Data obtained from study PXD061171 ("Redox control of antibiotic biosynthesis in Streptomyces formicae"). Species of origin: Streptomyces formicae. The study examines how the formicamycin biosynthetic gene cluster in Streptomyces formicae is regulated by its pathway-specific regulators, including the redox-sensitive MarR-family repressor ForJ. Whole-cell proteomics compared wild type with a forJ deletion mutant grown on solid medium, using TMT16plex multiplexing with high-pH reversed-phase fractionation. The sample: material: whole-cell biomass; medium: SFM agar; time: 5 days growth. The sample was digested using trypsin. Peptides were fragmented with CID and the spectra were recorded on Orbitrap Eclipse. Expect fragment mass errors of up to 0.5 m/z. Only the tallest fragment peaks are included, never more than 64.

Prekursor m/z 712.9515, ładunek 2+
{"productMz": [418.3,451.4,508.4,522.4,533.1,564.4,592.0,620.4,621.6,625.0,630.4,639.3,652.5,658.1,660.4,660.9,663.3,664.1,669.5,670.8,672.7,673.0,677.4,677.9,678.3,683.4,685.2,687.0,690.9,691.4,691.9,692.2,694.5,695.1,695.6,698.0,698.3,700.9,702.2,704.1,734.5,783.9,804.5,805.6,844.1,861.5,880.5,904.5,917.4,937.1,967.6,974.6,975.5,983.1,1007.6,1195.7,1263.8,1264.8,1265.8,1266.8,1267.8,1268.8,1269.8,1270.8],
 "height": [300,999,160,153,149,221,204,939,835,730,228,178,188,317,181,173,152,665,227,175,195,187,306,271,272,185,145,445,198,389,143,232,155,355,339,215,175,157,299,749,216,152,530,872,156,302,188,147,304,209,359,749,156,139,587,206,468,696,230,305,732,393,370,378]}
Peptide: [TMTpro]-LSDALGIK[TMTpro], 0.99
PTMs: a TMTpro tag on the N-terminus and a TMTpro tag on K8 | Elemental formula: C52[13C]14H115N11[15N]4O18 | Calculated mass: 1423.8896 Da | Precursor error: -0.8 ppm | Intensity explained: 33% | Backbone bonds with an ion: 6 of 7 | Species: Streptomyces formicae | Measured neutral mass: 1423.888 Da
Assignments: 418.3 b1, 451.4 y1, 564.4 y2, 620.4 b3, 691.4 b4, 704.1 precursor-H2O 2+, 734.5 y4, 804.5 b5, 805.6 y5, 861.5 b6, 974.6 b7, 975.5 b7 isotope, 1007.6 y7